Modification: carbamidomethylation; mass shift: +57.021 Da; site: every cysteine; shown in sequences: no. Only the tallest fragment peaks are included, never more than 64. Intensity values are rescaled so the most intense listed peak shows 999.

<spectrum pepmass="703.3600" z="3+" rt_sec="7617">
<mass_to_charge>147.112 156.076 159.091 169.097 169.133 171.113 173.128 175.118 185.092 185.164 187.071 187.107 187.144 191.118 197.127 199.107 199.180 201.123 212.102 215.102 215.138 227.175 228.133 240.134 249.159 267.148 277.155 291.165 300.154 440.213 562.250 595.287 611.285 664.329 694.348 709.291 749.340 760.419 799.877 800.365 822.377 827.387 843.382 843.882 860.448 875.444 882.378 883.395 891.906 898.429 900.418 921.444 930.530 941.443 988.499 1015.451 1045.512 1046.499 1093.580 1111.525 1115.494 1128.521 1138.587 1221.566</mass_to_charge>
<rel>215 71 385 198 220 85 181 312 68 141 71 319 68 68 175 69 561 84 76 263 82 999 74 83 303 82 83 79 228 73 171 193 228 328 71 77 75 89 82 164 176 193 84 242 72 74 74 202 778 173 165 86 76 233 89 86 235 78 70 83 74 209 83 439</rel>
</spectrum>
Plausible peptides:
1. ILVPSTFEPNKDGDFCIR [0.90]
PTMs: only the fixed ones
Formula: C94H146N24O29S
Monoisotopic mass: 2107.0408 Da
Matched intensity: 37%
Bonds covered: 7 of 17
Precursor neutral mass: 2107.058 Da
Assigned peaks:
m/z 175.118: y1
m/z 882.378: y7
m/z 1221.566: y10
m/z 611.285: y10++
m/z 749.340: y12++
m/z 843.382: y14++
m/z 891.906: y15++
m/z 941.443: y16++
m/z 227.175: b2
m/z 883.395: y15-NH3++
m/z 199.180: a2
m/z 562.250: internal-PSTFE

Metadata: The analysed material came from Homo sapiens. Experimental condition: material: cultured cells; medium: RPMI 1640 with 10% fetal calf serum. The technique used to fragment the peptides was HCD.